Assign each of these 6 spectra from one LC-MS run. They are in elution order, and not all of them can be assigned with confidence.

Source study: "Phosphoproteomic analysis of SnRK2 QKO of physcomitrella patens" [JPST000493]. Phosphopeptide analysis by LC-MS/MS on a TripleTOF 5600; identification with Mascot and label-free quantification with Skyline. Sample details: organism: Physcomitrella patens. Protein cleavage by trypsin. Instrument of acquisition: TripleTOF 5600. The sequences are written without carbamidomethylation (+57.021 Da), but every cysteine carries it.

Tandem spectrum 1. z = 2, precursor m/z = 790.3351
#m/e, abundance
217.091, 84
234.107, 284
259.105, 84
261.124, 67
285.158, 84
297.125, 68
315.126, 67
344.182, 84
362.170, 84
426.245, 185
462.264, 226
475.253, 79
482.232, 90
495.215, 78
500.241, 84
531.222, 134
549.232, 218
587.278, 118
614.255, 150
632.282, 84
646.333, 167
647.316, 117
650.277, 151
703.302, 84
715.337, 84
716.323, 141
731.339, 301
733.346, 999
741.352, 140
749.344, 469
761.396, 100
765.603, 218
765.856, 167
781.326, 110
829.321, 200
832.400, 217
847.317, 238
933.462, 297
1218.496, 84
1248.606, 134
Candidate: SASS[+79.9663]SFTVSGNLQSQ, uncertain, 40% / SAS[+79.9663]SSFTVSGNLQSQ, outside chance, 30% / S[+79.9663]ASSSFTVSGNLQSQ, outside chance, 15% / SASSS[+79.9663]FTVSGNLQSQ, outside chance, 15%
Too few site-determining ions to place the modification firmly.
Assigned peaks (top candidate): 733.346 -> y7 | 749.344 -> b8-H3PO4 | 933.462 -> y9 | 234.107 -> y2 | 847.317 -> b8 | 549.232 -> b6-H3PO4 | 832.400 -> y8 | 829.321 -> b8-H2O | 650.277 -> b7-H3PO4 | 716.323 -> y7-NH3 | 741.352 -> parent-H3PO4 2+ | 781.326 -> parent-H2O 2+ | 362.170 -> y3 | 715.337 -> y7-H2O | 1218.496 -> b12 | 475.253 -> y4 | 315.126 -> b4-H3PO4

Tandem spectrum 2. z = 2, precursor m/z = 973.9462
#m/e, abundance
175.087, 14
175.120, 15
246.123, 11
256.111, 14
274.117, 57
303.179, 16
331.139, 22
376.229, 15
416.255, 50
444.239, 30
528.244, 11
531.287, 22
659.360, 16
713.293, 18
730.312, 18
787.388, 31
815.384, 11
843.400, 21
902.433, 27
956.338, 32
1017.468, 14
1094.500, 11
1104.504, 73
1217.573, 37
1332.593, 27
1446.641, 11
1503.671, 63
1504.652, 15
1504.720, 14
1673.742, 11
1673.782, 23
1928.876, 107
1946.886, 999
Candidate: W[+15.9949]AGLGNDISDDQQDIQR, favoured, 75% / another sequence or form, outside chance, 25%
Assigned peaks: 1946.886 -> parent | 1104.504 -> y9 | 1503.671 -> y13 | 274.117 -> b2 | 416.255 -> y3 | 1217.573 -> y10 | 902.433 -> y7 | 1332.593 -> y11 | 1673.782 -> y15 | 331.139 -> b3 | 531.287 -> y4 | 843.400 -> b8 | 730.312 -> b7 | 713.293 -> b7-NH3 | 659.360 -> y5 | 303.179 -> y2 | 175.120 -> y1 | 175.087 -> a1 | 256.111 -> b2-H2O | 1017.468 -> y8 | 246.123 -> a2 | 1446.641 -> y12

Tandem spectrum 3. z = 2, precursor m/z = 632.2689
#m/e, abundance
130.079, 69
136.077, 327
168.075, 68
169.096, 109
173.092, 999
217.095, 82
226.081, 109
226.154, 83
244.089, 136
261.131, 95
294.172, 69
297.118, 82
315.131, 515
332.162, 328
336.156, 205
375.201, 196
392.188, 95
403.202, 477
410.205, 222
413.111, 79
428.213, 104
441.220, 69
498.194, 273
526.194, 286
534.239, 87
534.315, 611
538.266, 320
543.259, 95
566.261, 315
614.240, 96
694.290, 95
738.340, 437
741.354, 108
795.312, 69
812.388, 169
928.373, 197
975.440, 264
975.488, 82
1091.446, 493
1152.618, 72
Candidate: SSS[+79.9663]AIPAYAYPG, uncertain, 60% / S[+79.9663]SSAIPAYAYPG, outside chance, 25% / SS[+79.9663]SAIPAYAYPG, outside chance, 15%
Too few site-determining ions to place the modification firmly.
Assigned peaks (top candidate): 173.092 -> y2 | 315.131 -> b4-H3PO4 | 1091.446 -> b10 | 403.202 -> internal-PAYA | 738.340 -> y7 | 332.162 -> internal-PAY | 136.077 -> imm(Y) | 566.261 -> internal-PAYAY | 526.194 -> b5 | 498.194 -> a5 | 336.156 -> y3 | 928.373 -> b9 | 244.089 -> b3-H3PO4 | 169.096 -> internal-PA | 428.213 -> b5-H3PO4 | 694.290 -> b7 | 413.111 -> b4

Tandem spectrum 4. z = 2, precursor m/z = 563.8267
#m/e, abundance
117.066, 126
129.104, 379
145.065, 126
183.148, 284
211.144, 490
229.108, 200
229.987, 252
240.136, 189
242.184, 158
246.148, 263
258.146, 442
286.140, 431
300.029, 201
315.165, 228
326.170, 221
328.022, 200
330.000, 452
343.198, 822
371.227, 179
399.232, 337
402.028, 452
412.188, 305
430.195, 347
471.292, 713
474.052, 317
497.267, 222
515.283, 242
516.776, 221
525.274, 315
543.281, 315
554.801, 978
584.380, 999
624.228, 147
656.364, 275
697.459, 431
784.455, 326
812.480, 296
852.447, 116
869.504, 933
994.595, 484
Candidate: SGLGDILKPLN, secure, 99%
PTMs: none | Elemental formula: C50H87N13O16 | Precursor mass error: -0.5 ppm | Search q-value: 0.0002 | Specificity: one end was not made by the enzyme
Assigned peaks: 584.380 -> y5 | 869.504 -> y8 | 343.198 -> y3 | 471.292 -> y4 | 211.144 -> internal-PL | 994.595 -> b10 | 258.146 -> b3 | 286.140 -> internal-LGD | 697.459 -> y6 | 430.195 -> b5 | 784.455 -> b8 | 525.274 -> b6-H2O | 543.281 -> b6 | 412.188 -> b5-H2O | 812.480 -> y7 | 183.148 -> internal-PL-CO | 656.364 -> b7 | 246.148 -> y2 | 515.283 -> a6 | 315.165 -> b4 | 326.170 -> y3-NH3 | 240.136 -> b3-H2O | 117.066 -> a2

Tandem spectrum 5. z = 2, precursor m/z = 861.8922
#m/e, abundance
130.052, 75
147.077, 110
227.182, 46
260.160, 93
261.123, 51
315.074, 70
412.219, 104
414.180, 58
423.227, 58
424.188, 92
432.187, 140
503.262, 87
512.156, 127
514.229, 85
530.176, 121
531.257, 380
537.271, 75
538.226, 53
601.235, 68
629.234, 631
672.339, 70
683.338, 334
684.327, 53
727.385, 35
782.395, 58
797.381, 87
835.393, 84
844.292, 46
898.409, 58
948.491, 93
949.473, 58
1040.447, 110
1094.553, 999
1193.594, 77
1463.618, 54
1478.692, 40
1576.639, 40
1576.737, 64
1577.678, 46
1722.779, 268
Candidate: S[+79.9663]FSQVPVTNPYYIQ, probable, 90% / SFS[+79.9663]QVPVTNPYYIQ, outside chance, 10%
Too few site-determining ions to place the modification firmly.
PTMs: phosphorylation on S1 | Elemental formula: C77H112N17O26P | Precursor mass error: -0.2 ppm | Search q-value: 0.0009 | Specificity: one end was not made by the enzyme
Assigned peaks (top candidate): 1094.553 -> y9 | 629.234 -> b5 | 531.257 -> b5-H3PO4 | 683.338 -> y5 | 1722.779 -> parent | 432.187 -> b4-H3PO4 | 512.156 -> b4-H2O | 147.077 -> y1 | 1040.447 -> b9 | 412.219 -> internal-SQVP | 260.160 -> y2 | 424.188 -> internal-PYY | 797.381 -> y6 | 537.271 -> internal-PYYI | 130.052 -> y1-NH3 | 315.074 -> b2 | 672.339 -> internal-PVTNPY | 601.235 -> a5 | 1576.737 -> b13 | 423.227 -> y3 | 1463.618 -> b12 | 538.226 -> internal-NPYY | 261.123 -> internal-PY | 727.385 -> b7-H3PO4

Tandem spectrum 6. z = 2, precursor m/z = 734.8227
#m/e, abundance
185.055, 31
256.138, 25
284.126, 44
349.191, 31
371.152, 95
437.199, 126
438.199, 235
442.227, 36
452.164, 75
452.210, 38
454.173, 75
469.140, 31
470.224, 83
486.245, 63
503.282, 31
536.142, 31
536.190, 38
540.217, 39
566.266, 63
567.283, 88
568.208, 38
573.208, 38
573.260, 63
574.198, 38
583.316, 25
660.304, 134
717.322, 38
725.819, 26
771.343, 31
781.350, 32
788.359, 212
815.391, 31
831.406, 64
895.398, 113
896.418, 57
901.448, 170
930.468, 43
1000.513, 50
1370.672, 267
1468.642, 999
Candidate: S[+79.9663]VSDVIQSSHSSR, favoured, 75% / SVS[+79.9663]DVIQSSHSSR, outside chance, 15%
Too few site-determining ions to place the modification firmly.
Assigned peaks (top candidate): 1468.642 -> parent | 788.359 -> y7 | 901.448 -> y8 | 660.304 -> y6 | 371.152 -> b4-H3PO4 | 470.224 -> b5-H3PO4 | 486.245 -> y4 | 1000.513 -> y9 | 568.208 -> b5 | 442.227 -> y8-H2O 2+ | 469.140 -> b4 | 771.343 -> y7-NH3 | 725.819 -> parent-H2O 2+ | 583.316 -> b6-H3PO4